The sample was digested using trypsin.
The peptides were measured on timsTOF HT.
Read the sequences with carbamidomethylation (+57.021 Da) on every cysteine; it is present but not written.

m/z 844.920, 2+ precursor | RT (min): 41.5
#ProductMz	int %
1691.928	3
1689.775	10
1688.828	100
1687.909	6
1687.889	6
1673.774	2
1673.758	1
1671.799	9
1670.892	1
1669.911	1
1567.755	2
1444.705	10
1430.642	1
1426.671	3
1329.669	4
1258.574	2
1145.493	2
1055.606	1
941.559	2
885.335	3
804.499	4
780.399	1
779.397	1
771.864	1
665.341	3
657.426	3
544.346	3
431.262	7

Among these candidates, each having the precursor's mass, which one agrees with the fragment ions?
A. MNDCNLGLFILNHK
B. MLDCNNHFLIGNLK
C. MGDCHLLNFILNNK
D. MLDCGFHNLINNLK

MLDCNNHFLIGNLK (B). The number of matched b and y ions is 3 for A, 14 for B, 2 for C and 5 for D.

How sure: secure, 99%
Peak identities: [(431.262, "y4"), (544.346, "y5"), (657.426, "y6"), (804.499, "y7"), (941.559, "y8"), (1055.606, "y9"), (1329.669, "y11"), (665.341, "y11^2"), (1444.705, "y12"), (779.397, "y13^2"), (885.335, "b7"), (1145.493, "b9"), (1258.574, "b10"), (771.864, "b13^2"), (1688.828, "precursor")]